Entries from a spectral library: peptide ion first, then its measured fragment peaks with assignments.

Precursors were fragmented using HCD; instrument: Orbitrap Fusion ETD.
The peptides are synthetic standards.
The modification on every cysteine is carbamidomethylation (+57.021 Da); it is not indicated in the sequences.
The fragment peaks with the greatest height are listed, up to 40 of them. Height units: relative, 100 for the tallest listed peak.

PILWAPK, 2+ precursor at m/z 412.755
- 110.071 20
- 120.081 17
- 129.102 17 [y1-18]
- 130.086 6 [y1-17]
- 136.075 6
- 141.102 3 [int AP-28]
- 147.112 14 [y1]
- 156.077 7
- 157.133 8
- 159.091 6 [immonium W]
- 169.096 2 [int AP]
- 175.119 3
- 178.217 5
- 183.149 100 [a2]
- 185.128 5
- 195.080 6
- 199.179 3
- 201.122 3
- 211.144 41 [b2]
- 219.079 5
- 219.112 10
- 226.154 15 [y2-18]
- 244.165 88 [y2]
- 247.108 6
- 249.123 16
- 254.148 3
- 266.124 3
- 300.170 8 [int LW]
- 315.202 30 [y3]
- 324.227 10 [b3]
- 371.207 6 [int LWA]
- 484.292 6 [int ILWA]
- 501.282 19 [y4]
- 506.270 6
- 510.307 6 [b4]
- 553.349 3 [a5]
- 581.342 10 [b5]
- 614.366 69 [y5]
- 676.377 3
- 727.448 37 [y6]
Conf.: 99%

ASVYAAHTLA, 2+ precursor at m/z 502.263
- 110.071 18 [immonium H]
- 129.102 8
- 131.081 20 [a2]
- 136.076 27 [immonium Y]
- 159.077 31 [b2]
- 159.112 13 [int SV-28]
- 187.107 11 [int SV]
- 209.103 10 [int AH]
- 235.144 24 [int VY-28]
- 239.114 8 [int HT]
- 240.134 64 [b3-18]
- 258.144 11 [b3]
- 263.138 9 [int VY]
- 280.139 8 [int AAH]
- 310.148 8 [int AHT]
- 364.707 7
- 373.697 8 [y7^2]
- 381.188 14 [int AAHT]
- 423.232 18 [y8^2]
- 441.245 22 [y4]
- 443.203 18 [int YAAH]
- 443.742 12
- 476.260 10
- 494.272 25 [y5-18]
- 512.282 21 [y5]
- 526.242 8
- 544.251 28
- 565.308 14 [y6-18]
- 583.318 46 [y6]
- 629.339 11
- 639.325 16
- 643.319 9
- 657.335 28
- 728.372 24 [y7-18]
- 746.382 100 [y7]
- 756.396 7
- 801.386 13 [b8]
- 827.444 7 [y8-18]
- 845.451 20 [y8]
- 932.482 7 [y9]
Conf.: 99%

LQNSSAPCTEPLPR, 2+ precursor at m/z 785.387
- 105.081 3
- 110.071 10
- 112.784 4
- 114.056 4
- 118.560 4
- 131.117 6
- 142.313 5
- 147.112 5
- 154.114 4
- 157.092 4
- 175.120 6 [y1]
- 175.697 5
- 178.215 31
- 185.092 5
- 242.149 19 [b2]
- 243.106 5 [int QN]
- 272.170 6 [y2]
- 342.136 7
- 394.382 5
- 433.300 6
- 452.960 6
- 482.308 12 [y4]
- 485.249 5 [y8^2]
- 495.687 5
- 515.319 9
- 776.365 8 [parent-18^2]
- 969.481 100 [y8]
- 1040.504 9 [y9]
- 1127.552 27 [y10]
- 1145.781 7
- 1214.601 16 [y11]
- 1328.613 31 [y12]
Conf.: 99%